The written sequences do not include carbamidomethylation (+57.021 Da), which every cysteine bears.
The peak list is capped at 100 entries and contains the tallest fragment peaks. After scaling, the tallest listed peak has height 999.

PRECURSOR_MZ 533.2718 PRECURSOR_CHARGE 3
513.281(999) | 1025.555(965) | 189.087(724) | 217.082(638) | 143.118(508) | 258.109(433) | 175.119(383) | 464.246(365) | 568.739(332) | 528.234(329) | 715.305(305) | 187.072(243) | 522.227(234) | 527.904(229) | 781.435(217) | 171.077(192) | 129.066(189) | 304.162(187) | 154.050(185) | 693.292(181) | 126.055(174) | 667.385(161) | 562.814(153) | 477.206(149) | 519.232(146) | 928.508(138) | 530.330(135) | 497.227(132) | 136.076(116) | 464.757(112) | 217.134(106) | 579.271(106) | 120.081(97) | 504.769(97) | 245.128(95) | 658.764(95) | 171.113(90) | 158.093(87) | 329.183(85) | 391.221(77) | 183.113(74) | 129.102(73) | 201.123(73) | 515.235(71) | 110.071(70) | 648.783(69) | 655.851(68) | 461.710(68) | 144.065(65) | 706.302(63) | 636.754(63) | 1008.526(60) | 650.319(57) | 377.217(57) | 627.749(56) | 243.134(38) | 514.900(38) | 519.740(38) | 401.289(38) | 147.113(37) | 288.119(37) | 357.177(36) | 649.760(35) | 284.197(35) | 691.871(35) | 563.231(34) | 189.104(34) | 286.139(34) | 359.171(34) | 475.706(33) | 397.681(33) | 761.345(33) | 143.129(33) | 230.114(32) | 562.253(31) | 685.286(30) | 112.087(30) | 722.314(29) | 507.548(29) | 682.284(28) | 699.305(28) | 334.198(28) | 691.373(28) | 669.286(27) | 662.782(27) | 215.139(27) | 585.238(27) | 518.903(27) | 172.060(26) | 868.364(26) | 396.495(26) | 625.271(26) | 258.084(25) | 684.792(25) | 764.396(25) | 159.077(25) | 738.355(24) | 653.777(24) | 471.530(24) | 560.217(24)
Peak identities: y1 +R at 175.12, y3 +IL at 401.29, y4 +E at 530.33, y5 +H at 667.39, y5^2 at 334.20, y6 +N at 781.44, y6^2 at 391.22, y7 +F at 928.51, y7^2 at 464.76, y8 +P at 1025.56, y8^2 at 513.28, y9^2 +V at 562.81, y11^2 +GE at 655.85, y12^2 +A at 691.37, b2 +SE at 217.08, b3 +A at 288.12, y1-NH3 at 158.09, y6-NH3 at 764.40, y8-NH3 at 1008.53, y8-NH3^2 at 504.77, a2 at 189.09, int(AG) at 129.07, int(GE-CO) at 159.08, int(GE) at 187.07, int(EI-CO) at 215.14, int(PF-CO) at 217.13, int(EI) at 243.13, int(PF) at 245.13, int(EAG) at 258.11, int(GEV) at 286.14, int(AGEV) at 357.18, int(PFN) at 359.17, int(PFNHE) at 625.27, int(PFNHEI) at 738.36, imm(H) at 110.07, imm(R-NH3) at 112.09, imm(F) at 120.08, y12^2 M+1 at 691.87
Sequence: SEAGEVPFNHEILR
Posterior probability: 0.99
Modified residues: none
Mass error: +2.5 ppm
Matched intensity: 54%
Bond coverage: 10 of 13
Protein match: COP9 signalosome complex subunit 6 (COPS6, Q7L5N1)
Location: 245-258
Taxon: Homo sapiens
Precursor neutral mass: 1596.794 Da

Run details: Organism(s): Homo sapiens. Method used for fragmentation: HCD.